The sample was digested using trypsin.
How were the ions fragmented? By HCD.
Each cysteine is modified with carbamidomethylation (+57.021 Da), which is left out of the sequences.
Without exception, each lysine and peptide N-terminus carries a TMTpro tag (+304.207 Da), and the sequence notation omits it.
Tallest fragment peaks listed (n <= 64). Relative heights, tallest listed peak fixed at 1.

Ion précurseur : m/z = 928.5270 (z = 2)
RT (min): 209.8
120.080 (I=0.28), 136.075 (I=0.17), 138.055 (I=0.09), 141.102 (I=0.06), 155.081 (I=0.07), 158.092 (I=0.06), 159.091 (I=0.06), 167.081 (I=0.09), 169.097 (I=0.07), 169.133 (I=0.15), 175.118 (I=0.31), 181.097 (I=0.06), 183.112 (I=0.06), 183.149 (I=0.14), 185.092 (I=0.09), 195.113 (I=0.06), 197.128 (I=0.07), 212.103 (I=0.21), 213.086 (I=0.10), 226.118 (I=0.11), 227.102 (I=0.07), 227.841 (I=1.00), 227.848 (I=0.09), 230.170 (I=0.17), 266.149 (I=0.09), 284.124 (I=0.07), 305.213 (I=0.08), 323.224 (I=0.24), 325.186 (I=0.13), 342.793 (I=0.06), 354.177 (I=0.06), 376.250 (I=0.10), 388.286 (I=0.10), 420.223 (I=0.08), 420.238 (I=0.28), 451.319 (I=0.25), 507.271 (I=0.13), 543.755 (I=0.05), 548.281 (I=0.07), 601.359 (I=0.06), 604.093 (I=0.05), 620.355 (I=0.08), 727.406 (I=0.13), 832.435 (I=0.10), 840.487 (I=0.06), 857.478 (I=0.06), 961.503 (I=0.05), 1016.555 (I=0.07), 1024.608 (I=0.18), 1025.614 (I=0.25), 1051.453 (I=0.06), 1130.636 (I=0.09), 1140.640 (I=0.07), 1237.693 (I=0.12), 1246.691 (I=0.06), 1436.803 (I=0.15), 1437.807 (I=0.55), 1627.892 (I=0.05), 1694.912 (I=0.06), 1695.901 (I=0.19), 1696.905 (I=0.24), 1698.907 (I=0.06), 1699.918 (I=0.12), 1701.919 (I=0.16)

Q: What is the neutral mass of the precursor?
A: Neutral mass: 1855.039 Da; formula: (m/z − 1.00728) × 2.

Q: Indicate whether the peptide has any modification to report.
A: Yes (deamidation on N1).

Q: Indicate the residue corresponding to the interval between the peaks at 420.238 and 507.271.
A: They sit 87.033 apart, and that matches serine (S) (residue mass 87.032).

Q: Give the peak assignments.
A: 175.118: y1, 727.406: y6, 840.487: y7, 1024.608: y9, 1436.803: y13, 420.238: b1, 507.271: b2, 620.355: b3, 832.435: b5, 1016.555: b7, 158.092: y1-NH3, 305.213: whole tag

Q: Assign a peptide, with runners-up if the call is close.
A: N[Deamidated]SLPDALLPNLLDR (confidence 99%)

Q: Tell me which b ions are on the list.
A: b1, b2, b3, b5 and b7.

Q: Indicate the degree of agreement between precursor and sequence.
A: The theoretical value, m/z 928.5261, yields a relative error of +1.0 ppm.

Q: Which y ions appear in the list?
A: y1, y6, y7, y9 and y13.